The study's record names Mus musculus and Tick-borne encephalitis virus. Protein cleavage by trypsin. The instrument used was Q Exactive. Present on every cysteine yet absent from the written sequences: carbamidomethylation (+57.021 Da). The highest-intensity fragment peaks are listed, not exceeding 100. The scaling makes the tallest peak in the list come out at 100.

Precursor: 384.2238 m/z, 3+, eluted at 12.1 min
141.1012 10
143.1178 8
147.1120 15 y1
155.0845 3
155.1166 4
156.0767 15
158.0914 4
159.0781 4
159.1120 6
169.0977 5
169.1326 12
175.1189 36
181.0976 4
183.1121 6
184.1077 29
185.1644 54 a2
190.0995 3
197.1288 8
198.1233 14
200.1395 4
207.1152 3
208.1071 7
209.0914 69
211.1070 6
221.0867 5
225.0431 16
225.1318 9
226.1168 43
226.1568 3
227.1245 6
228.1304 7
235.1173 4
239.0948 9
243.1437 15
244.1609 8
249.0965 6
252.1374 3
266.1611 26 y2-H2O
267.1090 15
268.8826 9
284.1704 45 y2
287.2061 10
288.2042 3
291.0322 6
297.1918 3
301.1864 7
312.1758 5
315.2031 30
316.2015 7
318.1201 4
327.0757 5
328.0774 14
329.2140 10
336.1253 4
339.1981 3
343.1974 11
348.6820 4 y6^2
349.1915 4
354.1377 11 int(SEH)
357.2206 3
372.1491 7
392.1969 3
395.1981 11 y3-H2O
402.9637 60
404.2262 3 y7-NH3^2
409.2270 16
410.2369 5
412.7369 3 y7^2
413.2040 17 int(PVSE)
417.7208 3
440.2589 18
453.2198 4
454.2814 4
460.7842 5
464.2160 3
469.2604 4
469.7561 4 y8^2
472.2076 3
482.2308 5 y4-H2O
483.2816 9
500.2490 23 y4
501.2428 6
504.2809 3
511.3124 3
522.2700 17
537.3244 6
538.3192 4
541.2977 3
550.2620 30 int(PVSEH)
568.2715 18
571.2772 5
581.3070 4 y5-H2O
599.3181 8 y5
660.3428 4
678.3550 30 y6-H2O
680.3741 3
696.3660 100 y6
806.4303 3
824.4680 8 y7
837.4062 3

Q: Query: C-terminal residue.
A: Lysine, K.

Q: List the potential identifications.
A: VINKPVSEHK
Match confidence: 0.99

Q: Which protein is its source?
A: NAD-dependent malic enzyme, mitochondrial (Me2, Q99KE1, Mus musculus), residues 297 to 306.

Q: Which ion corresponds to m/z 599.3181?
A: What appears at m/z 599.3181 is y5, namely the last 5 residues (VSEHK), charge 1+.

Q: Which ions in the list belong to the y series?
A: y1, y2, y4, y5, y6, y7 and y8.

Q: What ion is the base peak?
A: That's y6 at m/z 696.3660, in other words the last 6 residues (PVSEHK), charge 1+.